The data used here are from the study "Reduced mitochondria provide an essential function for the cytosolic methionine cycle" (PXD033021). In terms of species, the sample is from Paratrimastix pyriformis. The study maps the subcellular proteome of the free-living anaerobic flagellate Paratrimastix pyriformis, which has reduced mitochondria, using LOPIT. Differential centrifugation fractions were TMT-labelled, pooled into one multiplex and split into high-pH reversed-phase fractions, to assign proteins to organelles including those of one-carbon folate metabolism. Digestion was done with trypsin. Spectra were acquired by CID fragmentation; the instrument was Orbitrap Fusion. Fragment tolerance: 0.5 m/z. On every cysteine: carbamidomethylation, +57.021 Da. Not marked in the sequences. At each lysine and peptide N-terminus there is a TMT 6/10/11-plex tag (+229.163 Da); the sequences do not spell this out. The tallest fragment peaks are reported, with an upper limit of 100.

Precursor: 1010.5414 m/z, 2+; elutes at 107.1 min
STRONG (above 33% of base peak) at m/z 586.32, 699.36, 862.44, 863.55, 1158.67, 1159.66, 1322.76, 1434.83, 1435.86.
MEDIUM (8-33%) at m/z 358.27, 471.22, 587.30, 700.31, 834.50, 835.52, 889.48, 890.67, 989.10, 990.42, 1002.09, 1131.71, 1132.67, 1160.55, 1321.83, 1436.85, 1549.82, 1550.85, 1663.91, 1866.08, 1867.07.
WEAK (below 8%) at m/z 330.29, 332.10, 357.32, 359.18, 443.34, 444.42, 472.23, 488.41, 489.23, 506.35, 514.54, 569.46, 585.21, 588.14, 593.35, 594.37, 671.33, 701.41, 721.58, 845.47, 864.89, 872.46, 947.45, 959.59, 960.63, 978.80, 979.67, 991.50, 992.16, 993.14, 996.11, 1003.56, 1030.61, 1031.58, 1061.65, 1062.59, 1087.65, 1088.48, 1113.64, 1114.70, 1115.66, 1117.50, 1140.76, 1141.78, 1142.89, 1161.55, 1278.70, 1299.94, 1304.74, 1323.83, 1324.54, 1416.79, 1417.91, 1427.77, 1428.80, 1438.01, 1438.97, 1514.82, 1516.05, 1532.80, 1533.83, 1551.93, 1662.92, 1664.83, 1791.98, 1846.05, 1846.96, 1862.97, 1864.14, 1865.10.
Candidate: QLDLYPATPAGASPYAR
Certainty: 99%
Modified residues: only the fixed ones
Molecular formula: C89[13C]4H143N22[15N]O27
Cleavages seen: 12 of 16
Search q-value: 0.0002
Protein match: Uncharacterized protein (PAPYR_7483, A0ABQ8UD57)
Location: 672-688
Taxon: Paratrimastix pyriformis
Residues whose order the peaks leave open: P9-A10, G11-A12, P14-A16
Peaks accounted for:
1158.67 y12+
586.32 b3+
862.44 b5+
863.55 b5+ isotope
699.36 b4+
1434.83 y14+
587.30 b3+ isotope
889.48 y9+
1321.83 y13+
700.31 b4+ isotope
358.27 b1+
834.50 a5+
1131.71 b8+
1549.82 y15+
471.22 b2+
990.42 y10+
721.58 y7+
1114.70 b8-NH3+
506.35 y4+
1113.64 b8-H2O+
991.50 y10+ isotope
359.18 b1+ isotope
330.29 a1+
1662.92 y16+
1061.65 y11+
1030.61 b7+
489.23 y4-NH3+
1532.80 y15-NH3+
443.34 a2+
1299.94 b10+
593.35 y5+
488.41 y4-H2O+
1031.58 b7+ isotope
845.47 b5-NH3+
1140.76 y12-H2O+
1514.82 b13+
1115.66 b8-NH3+ isotope
872.46 y9-NH3+
1416.79 y14-H2O+
671.33 a4+
1427.77 b12+
1417.91 y14-H2O+ isotope
472.23 b2+ isotope
1533.83 y15-NH3+ isotope
1846.05 b16+
959.59 b6+